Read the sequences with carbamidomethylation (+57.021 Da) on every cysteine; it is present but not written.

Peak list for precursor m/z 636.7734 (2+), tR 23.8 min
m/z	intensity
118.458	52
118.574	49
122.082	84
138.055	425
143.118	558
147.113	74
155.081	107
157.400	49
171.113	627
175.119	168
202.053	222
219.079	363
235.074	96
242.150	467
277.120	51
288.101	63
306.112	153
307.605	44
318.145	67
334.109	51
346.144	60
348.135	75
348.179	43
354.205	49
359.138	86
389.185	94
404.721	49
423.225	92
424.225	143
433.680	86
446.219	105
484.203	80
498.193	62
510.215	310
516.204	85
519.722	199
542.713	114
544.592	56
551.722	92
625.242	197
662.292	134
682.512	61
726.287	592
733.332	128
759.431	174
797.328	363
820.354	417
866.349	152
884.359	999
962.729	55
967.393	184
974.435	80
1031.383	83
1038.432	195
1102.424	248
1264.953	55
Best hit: AVAM[Oxidation]SATDGM[Oxidation]MR (possible) or AVAM[Oxidation]SATDGMM[Oxidation]R (possible)
The site of the modification is ambiguous.
Protein: ATP synthase subunit beta, chloroplastic (atpB, P06284)
Species: Marchantia polymorpha
Neutral mass: 1271.532 Da
Peaks accounted for (first sequence): a2 (143.118) | b2 (171.113) | y1 (175.119) | AM[Oxidation] internal (219.079) | M[Oxidation]S internal (235.074) | b3 (242.150) | AM[Oxidation]S-18 internal (288.101) | AM[Oxidation]S internal (306.112) | VAM[Oxidation] internal (318.145) | b4 (389.185) | y8-18^2 (433.680) | y4-64 (446.219) | y9-64^2 (484.203) | y4 (510.215) | y9^2 (516.204) | y10-64^2 (519.722) | y10-18^2 (542.713) | y10^2 (551.722) | y5 (625.242) | y6-64 (662.292) | y6 (726.287) | y7-64 (733.332) | y7 (797.328) | b9 (820.354) | y8-18 (866.349) | y8 (884.359) | b10 (967.393) | y9 (1031.383) | y10-64 (1038.432) | y10 (1102.424)

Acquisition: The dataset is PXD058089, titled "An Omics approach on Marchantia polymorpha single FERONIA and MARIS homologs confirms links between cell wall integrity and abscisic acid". Derived from Marchantia polymorpha. Recorded for this sample: run type: fraction series; material: thallus with rhizoids; pooled conditions: Tak-1, Tak-2, Mpfer-1, Mpmri-1; extract: strong cation exchange fractionation; fraction: SCX fraction 6. The protease here was trypsin. Which instrument and fragmentation? Q Exactive Plus and HCD.